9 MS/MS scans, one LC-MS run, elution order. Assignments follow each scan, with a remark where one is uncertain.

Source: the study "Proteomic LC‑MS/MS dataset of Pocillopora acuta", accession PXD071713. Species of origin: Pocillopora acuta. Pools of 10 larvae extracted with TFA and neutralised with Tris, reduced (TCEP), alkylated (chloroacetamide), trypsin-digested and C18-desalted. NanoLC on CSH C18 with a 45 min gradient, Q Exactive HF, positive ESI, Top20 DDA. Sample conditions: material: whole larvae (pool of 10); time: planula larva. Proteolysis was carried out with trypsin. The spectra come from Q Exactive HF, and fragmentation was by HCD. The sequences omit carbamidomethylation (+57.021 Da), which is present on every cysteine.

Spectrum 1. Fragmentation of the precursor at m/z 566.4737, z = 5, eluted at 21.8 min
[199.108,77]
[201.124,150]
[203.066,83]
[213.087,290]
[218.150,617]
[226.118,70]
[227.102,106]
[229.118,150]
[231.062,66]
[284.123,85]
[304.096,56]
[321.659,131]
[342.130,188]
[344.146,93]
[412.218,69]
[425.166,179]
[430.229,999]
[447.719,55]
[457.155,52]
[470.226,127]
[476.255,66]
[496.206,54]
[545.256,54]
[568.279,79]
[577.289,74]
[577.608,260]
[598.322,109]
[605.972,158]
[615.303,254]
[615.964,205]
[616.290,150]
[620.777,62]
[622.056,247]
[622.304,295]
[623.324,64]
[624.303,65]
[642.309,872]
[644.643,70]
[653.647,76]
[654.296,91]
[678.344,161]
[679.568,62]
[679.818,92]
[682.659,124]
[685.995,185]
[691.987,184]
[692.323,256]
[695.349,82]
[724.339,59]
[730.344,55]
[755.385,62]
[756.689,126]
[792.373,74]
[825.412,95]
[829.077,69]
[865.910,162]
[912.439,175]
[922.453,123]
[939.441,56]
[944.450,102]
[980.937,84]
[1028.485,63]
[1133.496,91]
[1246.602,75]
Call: IDDPEDKKPEDWDKPQHIPDPDAK
P(correct): 0.90
Could also be: none
Molecular formula: C124H186N32O44
Monoisotopic mass: 2827.3301 Da
Mass error: +0.7 ppm
Backbone bonds with an ion: 8 of 23
Order not shown by the fragments: I1-D2, P4-K8, P9-H17, P21-D22, A23-K24
Fragment ions:
mz,ion
430.229,y4
642.309,y6
218.150,y2
692.323,b17+++ iso1
342.130,internal DPE
691.987,b17+++
425.166,internal PDPD
229.118,b2
201.124,a2
321.659,y6++
470.226,internal PEDK
598.322,internal PEDKK
944.450,y16++
344.146,b3
284.123,internal PDA
412.218,y4-H2O
829.077,y21+++
624.303,y6-H2O
545.256,y5
496.206,internal PDPDA
457.155,internal DDPE

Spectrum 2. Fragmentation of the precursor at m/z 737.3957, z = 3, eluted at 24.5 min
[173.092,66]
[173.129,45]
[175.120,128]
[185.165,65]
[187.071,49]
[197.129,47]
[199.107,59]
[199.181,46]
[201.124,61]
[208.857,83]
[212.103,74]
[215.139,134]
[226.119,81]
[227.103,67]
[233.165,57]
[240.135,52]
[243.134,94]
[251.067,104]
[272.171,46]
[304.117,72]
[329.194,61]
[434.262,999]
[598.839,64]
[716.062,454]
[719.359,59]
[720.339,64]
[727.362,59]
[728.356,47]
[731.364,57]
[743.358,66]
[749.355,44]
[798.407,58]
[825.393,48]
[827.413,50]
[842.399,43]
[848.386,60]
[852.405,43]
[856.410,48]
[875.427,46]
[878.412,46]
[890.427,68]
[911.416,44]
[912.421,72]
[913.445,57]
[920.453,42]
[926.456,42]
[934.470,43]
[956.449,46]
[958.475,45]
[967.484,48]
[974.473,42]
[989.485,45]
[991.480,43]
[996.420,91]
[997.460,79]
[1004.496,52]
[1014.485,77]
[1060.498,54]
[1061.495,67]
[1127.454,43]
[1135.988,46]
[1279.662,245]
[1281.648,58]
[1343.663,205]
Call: VLM[Oxidation]ATNRPDTLDPALTRPGR
P(correct): 0.60
Could also be: none
Fragment ions:
mz,ion
434.262,y8++
716.062,prec-CH4SO+++
1279.662,b12-CH4SO
1343.663,b12
175.120,y1
185.165,a2
598.839,y11++
329.194,y3

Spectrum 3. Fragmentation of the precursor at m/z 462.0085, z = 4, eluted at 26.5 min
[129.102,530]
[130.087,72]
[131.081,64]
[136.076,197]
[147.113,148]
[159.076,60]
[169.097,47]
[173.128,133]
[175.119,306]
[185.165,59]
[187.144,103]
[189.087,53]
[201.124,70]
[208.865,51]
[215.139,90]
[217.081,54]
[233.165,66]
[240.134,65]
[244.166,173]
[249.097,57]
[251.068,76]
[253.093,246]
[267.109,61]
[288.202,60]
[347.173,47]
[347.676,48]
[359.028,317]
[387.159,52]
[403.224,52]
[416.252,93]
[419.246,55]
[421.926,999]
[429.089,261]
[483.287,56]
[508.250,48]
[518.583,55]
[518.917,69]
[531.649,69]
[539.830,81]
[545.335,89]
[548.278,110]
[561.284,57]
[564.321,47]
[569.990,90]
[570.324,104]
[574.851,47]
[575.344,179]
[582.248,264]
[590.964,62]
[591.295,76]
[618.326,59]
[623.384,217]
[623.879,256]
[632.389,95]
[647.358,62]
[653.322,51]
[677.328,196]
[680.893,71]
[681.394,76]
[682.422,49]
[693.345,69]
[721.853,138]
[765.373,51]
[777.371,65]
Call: none found

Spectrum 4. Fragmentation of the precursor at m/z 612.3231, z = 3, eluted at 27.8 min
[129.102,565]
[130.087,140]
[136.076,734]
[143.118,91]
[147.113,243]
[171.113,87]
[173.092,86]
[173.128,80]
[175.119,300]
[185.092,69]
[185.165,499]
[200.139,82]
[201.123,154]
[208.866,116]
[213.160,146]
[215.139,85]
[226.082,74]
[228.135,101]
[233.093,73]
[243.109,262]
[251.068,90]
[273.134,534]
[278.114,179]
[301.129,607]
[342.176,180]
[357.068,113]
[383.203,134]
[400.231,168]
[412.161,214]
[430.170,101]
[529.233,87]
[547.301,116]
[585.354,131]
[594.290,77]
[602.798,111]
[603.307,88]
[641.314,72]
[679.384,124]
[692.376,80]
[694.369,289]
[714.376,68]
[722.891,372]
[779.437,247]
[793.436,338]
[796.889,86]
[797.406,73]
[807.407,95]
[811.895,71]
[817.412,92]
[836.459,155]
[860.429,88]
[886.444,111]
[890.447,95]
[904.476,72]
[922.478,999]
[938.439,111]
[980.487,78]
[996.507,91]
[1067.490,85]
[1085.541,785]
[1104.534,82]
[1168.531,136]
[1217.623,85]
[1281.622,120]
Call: VINQVLTEMDGM[Oxidation]NVKK
P(correct): 0.90
Could also be: none
Molecular formula: C77H135N21O26S2
Monoisotopic mass: 1833.9329 Da
Mass error: +8.0 ppm
Backbone bonds with an ion: 8 of 15
Order not shown by the fragments: V1-I2, N3-V5, G11-K15
Fragment ions:
mz,ion
129.102,y1-H2O
185.165,a2
147.113,y1
213.160,b2
130.087,y1-NH3
1168.531,y10
1281.622,y11
938.439,y8
807.407,y7
1067.490,y9
1217.623,y11-CH4SO
1104.534,y10-CH4SO
692.376,y6
641.314,y11++
811.895,y14++

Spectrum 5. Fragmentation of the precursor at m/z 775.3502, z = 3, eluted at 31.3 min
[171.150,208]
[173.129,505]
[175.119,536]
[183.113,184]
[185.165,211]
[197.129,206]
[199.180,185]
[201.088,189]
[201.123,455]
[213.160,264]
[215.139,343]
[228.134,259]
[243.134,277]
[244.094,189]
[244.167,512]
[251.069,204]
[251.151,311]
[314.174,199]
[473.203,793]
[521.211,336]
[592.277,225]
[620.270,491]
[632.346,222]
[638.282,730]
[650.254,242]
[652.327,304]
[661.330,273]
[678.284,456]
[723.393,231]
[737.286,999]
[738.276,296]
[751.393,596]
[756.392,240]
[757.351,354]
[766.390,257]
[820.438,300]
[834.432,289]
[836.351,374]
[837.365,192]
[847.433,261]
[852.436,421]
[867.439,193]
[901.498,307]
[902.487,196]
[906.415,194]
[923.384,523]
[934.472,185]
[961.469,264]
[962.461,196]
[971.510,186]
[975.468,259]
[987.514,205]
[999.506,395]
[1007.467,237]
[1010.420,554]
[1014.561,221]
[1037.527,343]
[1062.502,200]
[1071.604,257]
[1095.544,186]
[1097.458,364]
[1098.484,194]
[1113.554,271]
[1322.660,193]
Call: SRGFGFVTFNNSSSVSEACDR
P(correct): 0.99
Could also be: none
Molecular formula: C97H146N30O35S
Monoisotopic mass: 2323.0288 Da
Mass error: +0.0 ppm
Backbone bonds with an ion: 13 of 20
Order not shown by the fragments: S1-F6, A18-D20
Fragment ions:
mz,ion
737.286,y6
751.393,b7
1010.420,y9
175.119,y1
923.384,y8
852.436,b8
999.506,b9
836.351,y7
1097.458,y10
521.211,y4
652.327,b6
834.432,b8-H2O
1113.554,b10
650.254,y5
723.393,a7
1095.544,b10-H2O
971.510,a9

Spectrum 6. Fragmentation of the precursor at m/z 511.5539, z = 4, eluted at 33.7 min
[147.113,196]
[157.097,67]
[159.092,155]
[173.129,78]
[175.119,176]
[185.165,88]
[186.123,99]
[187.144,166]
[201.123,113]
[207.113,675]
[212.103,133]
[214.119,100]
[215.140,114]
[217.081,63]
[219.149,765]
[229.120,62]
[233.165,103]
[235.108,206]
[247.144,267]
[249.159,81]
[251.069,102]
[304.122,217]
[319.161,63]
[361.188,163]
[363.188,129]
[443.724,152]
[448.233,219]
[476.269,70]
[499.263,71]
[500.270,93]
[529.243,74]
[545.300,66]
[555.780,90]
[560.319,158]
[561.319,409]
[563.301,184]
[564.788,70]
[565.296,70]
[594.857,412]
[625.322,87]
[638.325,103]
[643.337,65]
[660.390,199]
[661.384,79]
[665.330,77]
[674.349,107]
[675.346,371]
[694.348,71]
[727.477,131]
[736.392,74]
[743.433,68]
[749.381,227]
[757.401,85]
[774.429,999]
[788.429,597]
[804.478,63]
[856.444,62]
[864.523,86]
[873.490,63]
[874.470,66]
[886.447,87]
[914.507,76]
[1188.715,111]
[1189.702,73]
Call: GVTIASGGVLPNIHPELLKK
P(correct): 0.90
Could also be: none
Molecular formula: C93H159N25O26
Monoisotopic mass: 2042.1888 Da
Mass error: -1.1 ppm
Backbone bonds with an ion: 6 of 19
Order not shown by the fragments: G1-V2, T3-G8, V9-L10, P11-I13, P15-K19
Fragment ions:
mz,ion
594.857,y10++
147.113,y1
727.477,y6
1188.715,y10
625.322,b8-H2O
864.523,y7
157.097,b2
643.337,b8
Further peaks fit a co-eluting peptide: GDSFELHWSITDK (3+, m/z 512.24): y3 363.188, y4 476.269, y5 563.301, y6 749.381

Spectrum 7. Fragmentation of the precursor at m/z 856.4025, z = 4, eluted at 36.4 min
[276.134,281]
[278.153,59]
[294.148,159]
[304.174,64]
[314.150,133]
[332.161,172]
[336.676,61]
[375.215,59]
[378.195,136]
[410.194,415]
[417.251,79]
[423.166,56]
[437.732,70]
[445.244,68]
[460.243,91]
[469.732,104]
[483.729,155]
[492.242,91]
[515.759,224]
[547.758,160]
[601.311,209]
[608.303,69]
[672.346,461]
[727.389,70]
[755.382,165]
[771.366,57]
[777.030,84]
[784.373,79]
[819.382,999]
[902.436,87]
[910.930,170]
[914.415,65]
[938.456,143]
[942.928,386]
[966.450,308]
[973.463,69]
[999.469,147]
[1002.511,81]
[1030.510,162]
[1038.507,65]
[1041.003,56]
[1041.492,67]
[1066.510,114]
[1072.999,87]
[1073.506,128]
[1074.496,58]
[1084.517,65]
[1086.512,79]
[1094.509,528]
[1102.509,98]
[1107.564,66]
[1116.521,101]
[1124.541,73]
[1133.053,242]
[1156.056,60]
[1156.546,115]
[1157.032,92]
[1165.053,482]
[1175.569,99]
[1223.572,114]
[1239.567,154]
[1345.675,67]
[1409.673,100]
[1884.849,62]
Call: FRAPEAM[Oxidation]FQPSFLGMESAGIHETTYNSIM[Oxidation]K
P(correct): 0.99
Could also be: none
Molecular formula: C151H228N38O47S3
Monoisotopic mass: 3421.5781 Da
Mass error: +0.8 ppm
Backbone bonds with an ion: 20 of 29
Order not shown by the fragments: F1-R2, P4-E5, M15-E16, S17-A18, G19-I20, N26-I28, M29-K30
Fragment ions:
mz,ion
819.382,b7
1094.509,b9
1165.053,y21++
672.346,b6
410.194,b7++
942.928,y17++
966.450,b8
276.134,internal FQ
1133.053,y21-CH4SO++
601.311,b5
332.161,internal PSF
910.930,y17-CH4SO++
755.382,b7-CH4SO
1030.510,b9-CH4SO
547.758,b9++
294.148,y2
483.729,b8++
1239.567,y10
999.469,y18++
938.456,a8
314.150,internal PSF-H2O
1073.506,y19++ iso1
1066.510,a9
1116.521,y20++
1409.673,y12
1175.569,y10-CH4SO
1102.509,y9
1072.999,y19++
777.030,y21+++
784.373,y14++
973.463,y8
608.303,y5
445.244,internal PSFL
1345.675,y12-CH4SO
1038.507,y9-CH4SO
1084.517,y20-CH4SO++
914.415,y16++
304.174,b2
1884.849,y17
336.676,b6++
375.215,b3
771.366,y6
423.166,internal M[Oxidation]FQ
1041.003,y19-CH4SO++

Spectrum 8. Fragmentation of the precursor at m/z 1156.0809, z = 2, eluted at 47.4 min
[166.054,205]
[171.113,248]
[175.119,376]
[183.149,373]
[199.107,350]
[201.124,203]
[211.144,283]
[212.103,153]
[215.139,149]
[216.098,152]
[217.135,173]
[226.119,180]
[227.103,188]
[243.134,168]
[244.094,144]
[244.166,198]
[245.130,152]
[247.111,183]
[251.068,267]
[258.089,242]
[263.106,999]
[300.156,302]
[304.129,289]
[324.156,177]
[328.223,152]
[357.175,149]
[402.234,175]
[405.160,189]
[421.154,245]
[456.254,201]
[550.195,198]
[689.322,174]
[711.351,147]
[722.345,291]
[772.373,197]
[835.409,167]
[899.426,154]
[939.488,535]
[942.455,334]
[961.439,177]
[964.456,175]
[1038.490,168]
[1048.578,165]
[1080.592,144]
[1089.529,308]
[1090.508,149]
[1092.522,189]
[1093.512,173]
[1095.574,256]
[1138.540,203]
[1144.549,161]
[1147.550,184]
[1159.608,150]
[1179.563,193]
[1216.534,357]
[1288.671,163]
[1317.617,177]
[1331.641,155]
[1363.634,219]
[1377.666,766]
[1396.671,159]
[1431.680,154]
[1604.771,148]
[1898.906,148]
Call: VAEIPEELLEVFPEEGQPGTK
P(correct): 0.90
Could also be: none
Molecular formula: C104H163N23O36
Monoisotopic mass: 2310.1631 Da
Mass error: -6.9 ppm
Backbone bonds with an ion: 6 of 20
Order not shown by the fragments: V1-A2, I4-L9, E10-V11, P13-Q17, P18-K21
Fragment ions:
mz,ion
942.455,y9
1089.529,y10
300.156,b3
171.113,b2
1317.617,y12
402.234,y4

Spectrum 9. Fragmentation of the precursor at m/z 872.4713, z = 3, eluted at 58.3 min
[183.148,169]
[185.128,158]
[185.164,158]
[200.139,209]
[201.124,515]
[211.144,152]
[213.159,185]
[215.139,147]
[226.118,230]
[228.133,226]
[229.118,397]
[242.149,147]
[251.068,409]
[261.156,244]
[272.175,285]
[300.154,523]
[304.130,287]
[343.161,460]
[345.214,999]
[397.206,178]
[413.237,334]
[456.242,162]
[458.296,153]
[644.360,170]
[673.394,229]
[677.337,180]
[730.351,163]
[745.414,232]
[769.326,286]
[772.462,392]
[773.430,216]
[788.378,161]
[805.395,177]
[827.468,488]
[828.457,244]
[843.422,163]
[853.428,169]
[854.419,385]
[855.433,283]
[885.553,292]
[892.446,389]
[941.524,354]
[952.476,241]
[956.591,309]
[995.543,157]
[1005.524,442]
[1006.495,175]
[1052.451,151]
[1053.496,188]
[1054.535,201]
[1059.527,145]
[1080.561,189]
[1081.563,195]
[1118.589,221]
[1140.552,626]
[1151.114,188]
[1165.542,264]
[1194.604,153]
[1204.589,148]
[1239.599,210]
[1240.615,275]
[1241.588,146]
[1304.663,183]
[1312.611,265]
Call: DLNLSFDEINKEGALAIVEALVNK
P(correct): 0.90
Could also be: none
Molecular formula: C116H191N29O39
Monoisotopic mass: 2614.3854 Da
Mass error: +2.5 ppm
Backbone bonds with an ion: 8 of 23
Order not shown by the fragments: D1-L2, S5-L15, E19-V22, N23-K24
Fragment ions:
mz,ion
201.124,a2
343.161,b3
229.118,b2
772.462,y7
956.591,y9
885.553,y8
261.156,y2
673.394,y6
1080.561,y20++
456.242,b4